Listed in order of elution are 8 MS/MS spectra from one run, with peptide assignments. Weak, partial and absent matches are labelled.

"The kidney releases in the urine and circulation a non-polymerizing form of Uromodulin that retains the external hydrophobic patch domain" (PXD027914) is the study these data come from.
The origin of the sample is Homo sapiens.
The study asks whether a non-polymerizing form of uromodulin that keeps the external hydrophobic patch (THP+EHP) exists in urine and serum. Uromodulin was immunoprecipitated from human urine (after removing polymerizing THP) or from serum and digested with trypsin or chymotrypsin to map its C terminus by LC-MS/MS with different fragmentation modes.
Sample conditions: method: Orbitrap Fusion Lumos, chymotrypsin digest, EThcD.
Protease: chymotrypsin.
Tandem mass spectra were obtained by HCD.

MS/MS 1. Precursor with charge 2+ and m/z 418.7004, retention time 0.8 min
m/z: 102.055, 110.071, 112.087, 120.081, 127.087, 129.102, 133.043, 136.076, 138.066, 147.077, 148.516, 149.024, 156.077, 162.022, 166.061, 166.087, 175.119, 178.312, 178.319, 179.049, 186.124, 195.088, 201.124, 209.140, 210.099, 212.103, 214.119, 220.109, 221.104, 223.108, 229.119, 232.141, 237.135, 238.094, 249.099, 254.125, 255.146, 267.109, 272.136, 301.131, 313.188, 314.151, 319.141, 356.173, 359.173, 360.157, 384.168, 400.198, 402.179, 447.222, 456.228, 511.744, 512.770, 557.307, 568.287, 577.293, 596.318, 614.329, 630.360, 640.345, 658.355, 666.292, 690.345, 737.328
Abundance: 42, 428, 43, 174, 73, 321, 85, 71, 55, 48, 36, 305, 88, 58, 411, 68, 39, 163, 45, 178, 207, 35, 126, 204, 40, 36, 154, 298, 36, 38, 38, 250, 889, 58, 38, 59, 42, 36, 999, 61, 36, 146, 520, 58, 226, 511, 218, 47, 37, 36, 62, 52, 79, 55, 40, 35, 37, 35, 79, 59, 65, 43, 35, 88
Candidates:
* VARETTC(+57.02) 75%
* none of these 25%
Neutral mass: 835.386 Da
Fragment assignments: imm(E) at 102.055 | imm(R-NH3) at 112.087 | imm(C(cam)) at 133.043 | y1 at 179.049 | b5 at 557.307 | a6 at 630.360 | b6-H2O at 640.345 | b6 at 658.355 | y5 at 666.292 | y6 at 737.328

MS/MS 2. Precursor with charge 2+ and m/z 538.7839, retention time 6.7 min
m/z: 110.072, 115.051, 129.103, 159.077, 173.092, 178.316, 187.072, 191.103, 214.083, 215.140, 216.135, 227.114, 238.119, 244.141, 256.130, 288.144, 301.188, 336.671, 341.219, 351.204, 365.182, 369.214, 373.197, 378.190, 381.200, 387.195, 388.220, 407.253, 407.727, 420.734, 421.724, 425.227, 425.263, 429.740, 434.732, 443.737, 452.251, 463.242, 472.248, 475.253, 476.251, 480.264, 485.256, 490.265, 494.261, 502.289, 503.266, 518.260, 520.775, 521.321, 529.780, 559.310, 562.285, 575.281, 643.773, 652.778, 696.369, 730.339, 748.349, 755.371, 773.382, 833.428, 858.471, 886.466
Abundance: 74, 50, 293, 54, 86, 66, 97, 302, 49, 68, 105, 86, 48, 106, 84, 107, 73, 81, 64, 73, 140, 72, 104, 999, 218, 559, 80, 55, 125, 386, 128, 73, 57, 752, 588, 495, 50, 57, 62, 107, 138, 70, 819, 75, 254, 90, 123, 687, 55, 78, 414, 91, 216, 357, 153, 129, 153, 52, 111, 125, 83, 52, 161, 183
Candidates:
* SRHHGPTITA 99%
Monoisotopic mass: 1075.5523 Da | Error: +0.9 ppm | Source protein: Protein AMBP (AMBP, P02760) | Neutral mass: 1075.553 Da
Fragment assignments: imm(H) at 110.072 | y2-H2O at 173.092 | y2 at 191.103 | TI internal at 215.140 | b2-NH3 at 227.114 | GPT-H2O internal at 238.119 | b2 at 244.141 | GPT internal at 256.130 | b5(2+) at 288.144 | b6(2+) at 336.671 | GPTI internal at 369.214 | b7-H2O(2+) at 378.190 | b3 at 381.200 | b7(2+) at 387.195 | b8-H2O(2+) at 434.732 | b8(2+) at 443.737 | b9-H2O(2+) at 485.256 | a4 at 490.265 | b9(2+) at 494.261 | y5 at 502.289 | b4 at 518.260 | prec-H2O(2+) at 529.780 | y6 at 559.310 | b5 at 575.281 | y7 at 696.369 | b7-H2O at 755.371 | b7 at 773.382 | y8 at 833.428 | a8 at 858.471 | b8 at 886.466

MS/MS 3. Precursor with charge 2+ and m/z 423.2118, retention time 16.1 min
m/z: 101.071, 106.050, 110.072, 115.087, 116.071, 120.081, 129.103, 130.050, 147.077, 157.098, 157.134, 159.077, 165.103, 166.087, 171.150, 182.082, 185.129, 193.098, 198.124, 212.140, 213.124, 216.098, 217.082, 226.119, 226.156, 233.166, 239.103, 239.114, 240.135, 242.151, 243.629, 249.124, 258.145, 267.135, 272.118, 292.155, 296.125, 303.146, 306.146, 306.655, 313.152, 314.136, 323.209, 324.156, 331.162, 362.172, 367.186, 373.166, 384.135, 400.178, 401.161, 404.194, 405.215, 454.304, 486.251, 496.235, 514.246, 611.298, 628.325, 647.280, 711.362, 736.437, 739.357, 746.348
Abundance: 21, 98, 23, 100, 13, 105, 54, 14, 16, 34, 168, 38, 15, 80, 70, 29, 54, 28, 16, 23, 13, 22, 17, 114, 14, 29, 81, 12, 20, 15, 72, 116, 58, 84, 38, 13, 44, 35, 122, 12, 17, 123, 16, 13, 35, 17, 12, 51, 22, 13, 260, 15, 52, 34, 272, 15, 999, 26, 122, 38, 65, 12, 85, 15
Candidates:
* VVENHFT 55%
* none of these 45%
Neutral mass: 844.409 Da
Fragment assignments: imm(H) at 110.072 | imm(F) at 120.081 | a2 at 171.150 | y2-H2O at 249.124 | y2 at 267.135 | y3 at 404.194 | y5 at 647.280 | y6 at 746.348

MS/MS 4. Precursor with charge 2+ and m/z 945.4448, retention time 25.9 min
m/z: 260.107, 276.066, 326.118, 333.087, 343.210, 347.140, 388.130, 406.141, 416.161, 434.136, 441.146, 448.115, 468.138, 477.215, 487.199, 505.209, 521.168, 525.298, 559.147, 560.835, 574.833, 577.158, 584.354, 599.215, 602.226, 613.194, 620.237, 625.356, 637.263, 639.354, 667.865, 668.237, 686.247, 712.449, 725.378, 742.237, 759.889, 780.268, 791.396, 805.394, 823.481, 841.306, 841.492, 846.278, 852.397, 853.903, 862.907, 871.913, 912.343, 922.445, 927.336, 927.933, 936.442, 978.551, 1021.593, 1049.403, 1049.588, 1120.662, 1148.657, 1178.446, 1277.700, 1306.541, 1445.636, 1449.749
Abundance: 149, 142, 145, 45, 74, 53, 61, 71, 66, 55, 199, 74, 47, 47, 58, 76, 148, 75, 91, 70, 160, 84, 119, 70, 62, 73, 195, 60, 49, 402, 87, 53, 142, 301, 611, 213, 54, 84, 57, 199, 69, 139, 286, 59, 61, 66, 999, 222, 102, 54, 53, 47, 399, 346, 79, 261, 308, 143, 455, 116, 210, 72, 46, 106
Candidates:
* SVRQLKEHAVEGDC(+57.02)DF 99%
Monoisotopic mass: 1888.8738 Da | Error: +0.7 ppm | Source protein: Alpha-2-HS-glycoprotein (AHSG, P02765) | Neutral mass: 1888.875 Da
Fragment assignments: DC(+57.02) internal at 276.066 | GDC(+57.02) internal at 333.087 | b3 at 343.210 | y3 at 441.146 | GDC(+57.02)D internal at 448.115 | b9(2+) at 525.298 | b10(2+) at 574.833 | b5 at 584.354 | y5 at 613.194 | b11(2+) at 639.354 | b12(2+) at 667.865 | b6 at 712.449 | b13(2+) at 725.378 | y6 at 742.237 | b14(2+) at 805.394 | b7-H2O at 823.481 | y7 at 841.306 | b7 at 841.492 | y14(2+) at 852.397 | b15-H2O(2+) at 853.903 | b15(2+) at 862.907 | y8 at 912.343 | prec-H2O(2+) at 936.442 | b8 at 978.551 | a9 at 1021.593 | y9 at 1049.403 | b9 at 1049.588 | a10 at 1120.662 | b10 at 1148.657 | y10 at 1178.446 | b11 at 1277.700 | y11 at 1306.541 | b13 at 1449.749

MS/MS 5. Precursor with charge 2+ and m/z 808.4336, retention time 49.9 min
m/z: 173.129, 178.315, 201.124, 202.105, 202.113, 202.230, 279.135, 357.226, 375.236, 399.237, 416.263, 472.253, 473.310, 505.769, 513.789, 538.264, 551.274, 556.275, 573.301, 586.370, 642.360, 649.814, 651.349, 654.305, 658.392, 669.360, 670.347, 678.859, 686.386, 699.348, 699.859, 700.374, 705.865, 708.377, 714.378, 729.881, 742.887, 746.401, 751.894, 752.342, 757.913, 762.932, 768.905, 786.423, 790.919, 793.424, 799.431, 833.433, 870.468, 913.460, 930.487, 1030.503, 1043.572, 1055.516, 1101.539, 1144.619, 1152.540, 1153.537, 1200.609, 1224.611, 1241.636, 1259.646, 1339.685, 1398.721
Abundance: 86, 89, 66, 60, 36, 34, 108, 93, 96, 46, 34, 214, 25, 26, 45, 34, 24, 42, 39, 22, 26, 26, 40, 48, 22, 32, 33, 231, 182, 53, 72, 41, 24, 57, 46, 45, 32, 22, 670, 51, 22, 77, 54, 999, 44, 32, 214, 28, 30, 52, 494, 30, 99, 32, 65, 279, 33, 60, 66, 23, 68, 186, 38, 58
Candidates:
* TVRDTLPSC(+57.02)AVRAGL 99%
Monoisotopic mass: 1614.8512 Da | Error: +0.9 ppm | Source protein: N-acetylmuramoyl-L-alanine amidase (PGLYRP2, Q96PD5) | Neutral mass: 1614.853 Da
Fragment assignments: a2 at 173.129 | b2 at 201.124 | b3 at 357.226 | y4-NH3 at 399.237 | y4 at 416.263 | b4 at 472.253 | b10(2+) at 551.274 | b5-NH3 at 556.275 | b5 at 573.301 | y6 at 586.370 | a6 at 658.392 | b6-NH3 at 669.360 | b12-NH3(2+) at 670.347 | b12(2+) at 678.859 | b6 at 686.386 | y13-NH3(2+) at 699.859 | b13-NH3(2+) at 705.865 | y13(2+) at 708.377 | b13(2+) at 714.378 | b14(2+) at 742.887 | y7 at 746.401 | y14(2+) at 757.913 | prec-H2O(2+) at 799.431 | y8 at 833.433 | b8 at 870.468 | y9-NH3 at 913.460 | y9 at 930.487 | b9 at 1030.503 | y10 at 1043.572 | b10 at 1101.539 | y11 at 1144.619 | b11 at 1200.609 | y12-H2O at 1241.636 | y12 at 1259.646 | b12-NH3 at 1339.685 | y13-NH3 at 1398.721

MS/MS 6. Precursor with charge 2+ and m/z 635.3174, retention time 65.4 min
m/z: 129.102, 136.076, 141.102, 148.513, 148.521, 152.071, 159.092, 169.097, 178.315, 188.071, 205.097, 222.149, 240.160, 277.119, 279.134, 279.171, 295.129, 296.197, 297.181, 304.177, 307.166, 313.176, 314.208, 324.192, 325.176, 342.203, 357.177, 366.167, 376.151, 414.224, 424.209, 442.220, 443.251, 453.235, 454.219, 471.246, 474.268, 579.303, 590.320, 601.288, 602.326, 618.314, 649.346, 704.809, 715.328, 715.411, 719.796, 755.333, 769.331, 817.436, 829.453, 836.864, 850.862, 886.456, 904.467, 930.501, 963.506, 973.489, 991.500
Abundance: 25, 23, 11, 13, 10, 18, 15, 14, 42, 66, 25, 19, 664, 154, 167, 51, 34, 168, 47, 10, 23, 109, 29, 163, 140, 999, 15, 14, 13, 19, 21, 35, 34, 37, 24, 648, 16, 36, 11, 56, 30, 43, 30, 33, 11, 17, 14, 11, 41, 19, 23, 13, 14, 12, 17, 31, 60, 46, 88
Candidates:
* FRPTFPASSPY 90%
Monoisotopic mass: 1268.6190 Da | Error: +1.0 ppm | Source protein: Tripeptidyl-peptidase 1 (TPP1, O14773) | Neutral mass: 1268.620 Da
Fragment assignments: imm(Y) at 136.076 | y2 at 279.134 | b2 at 304.177 | b5(2+) at 325.176 | y3 at 366.167 | b5 at 649.346 | b7 at 817.436 | b8-H2O at 886.456 | b8 at 904.467 | a9 at 963.506 | b9-H2O at 973.489 | b9 at 991.500

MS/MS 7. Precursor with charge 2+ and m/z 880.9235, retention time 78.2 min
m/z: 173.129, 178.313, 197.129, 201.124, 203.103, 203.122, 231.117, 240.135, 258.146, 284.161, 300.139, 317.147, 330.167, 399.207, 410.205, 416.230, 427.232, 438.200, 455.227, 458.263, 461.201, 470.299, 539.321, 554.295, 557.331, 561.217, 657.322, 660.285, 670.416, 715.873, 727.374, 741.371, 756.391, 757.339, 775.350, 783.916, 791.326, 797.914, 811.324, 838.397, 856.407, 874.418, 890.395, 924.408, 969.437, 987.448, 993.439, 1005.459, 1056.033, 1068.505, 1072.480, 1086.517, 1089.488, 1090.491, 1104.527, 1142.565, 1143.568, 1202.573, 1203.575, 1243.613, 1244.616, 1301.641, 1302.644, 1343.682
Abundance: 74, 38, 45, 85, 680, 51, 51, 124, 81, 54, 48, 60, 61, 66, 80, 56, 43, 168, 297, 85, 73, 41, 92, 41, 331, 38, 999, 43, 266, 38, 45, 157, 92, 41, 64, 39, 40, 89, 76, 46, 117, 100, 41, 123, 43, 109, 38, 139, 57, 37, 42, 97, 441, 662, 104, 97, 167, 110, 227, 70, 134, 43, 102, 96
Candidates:
* TLSTQEDVMVPVSGNPS 90%
Monoisotopic mass: 1759.8298 Da | Error: +1.5 ppm | Source protein: Low-density lipoprotein receptor-related protein 2 (LRP2, P98164) | Neutral mass: 1759.832 Da
Fragment assignments: b2-H2O at 197.129 | y2 at 203.103 | b3-H2O at 284.161 | y3 at 317.147 | PVSGN internal at 455.227 | y5 at 461.201 | y7 at 657.322 | y8 at 756.391 | b7-H2O at 757.339 | b7 at 775.350 | b8-H2O at 856.407 | b8 at 874.418 | b9-H2O at 987.448 | b9 at 1005.459 | b10-H2O at 1086.517 | b10 at 1104.527

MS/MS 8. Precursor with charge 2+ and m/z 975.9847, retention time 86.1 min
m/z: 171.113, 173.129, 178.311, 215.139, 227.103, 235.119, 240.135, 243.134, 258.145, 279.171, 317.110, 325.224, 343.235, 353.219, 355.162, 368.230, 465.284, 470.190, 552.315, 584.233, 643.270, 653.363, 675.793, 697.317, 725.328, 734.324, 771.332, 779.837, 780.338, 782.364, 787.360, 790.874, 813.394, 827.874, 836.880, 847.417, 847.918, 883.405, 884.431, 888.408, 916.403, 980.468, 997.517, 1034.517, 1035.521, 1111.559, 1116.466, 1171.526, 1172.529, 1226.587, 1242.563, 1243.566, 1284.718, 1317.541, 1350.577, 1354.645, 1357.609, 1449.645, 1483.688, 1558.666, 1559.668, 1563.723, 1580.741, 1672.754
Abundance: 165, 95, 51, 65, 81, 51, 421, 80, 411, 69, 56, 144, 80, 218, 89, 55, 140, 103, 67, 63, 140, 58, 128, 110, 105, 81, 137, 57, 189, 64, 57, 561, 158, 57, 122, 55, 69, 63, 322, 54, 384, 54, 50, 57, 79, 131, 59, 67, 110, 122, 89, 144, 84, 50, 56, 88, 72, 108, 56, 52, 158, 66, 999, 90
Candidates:
* AVSIPEQDNIAC(+57.02)TSPHVL 99%
Monoisotopic mass: 1949.9517 Da | Error: +1.6 ppm | Source protein: Immunoglobulin superfamily containing leucine-rich repeat protein (ISLR, O14498) | Neutral mass: 1949.955 Da
Fragment assignments: b2 at 171.113 | PE internal at 227.103 | PH internal at 235.119 | b3-H2O at 240.135 | b3 at 258.145 | b4-H2O at 353.219 | PEQ internal at 355.162 | y3 at 368.230 | y4 at 465.284 | PEQD internal at 470.190 | y5 at 552.315 | PEQDN internal at 584.233 | y6 at 653.363 | PEQDNI internal at 697.317 | y14-NH3(2+) at 782.364 | y14(2+) at 790.874 | y7 at 813.394 | y15(2+) at 847.417 | y15(2+)+i at 847.918 | y8 at 884.431 | y9 at 997.517 | y10 at 1111.559 | y11 at 1226.587 | y12 at 1354.645 | y13 at 1483.688 | y14-NH3 at 1563.723 | y14 at 1580.741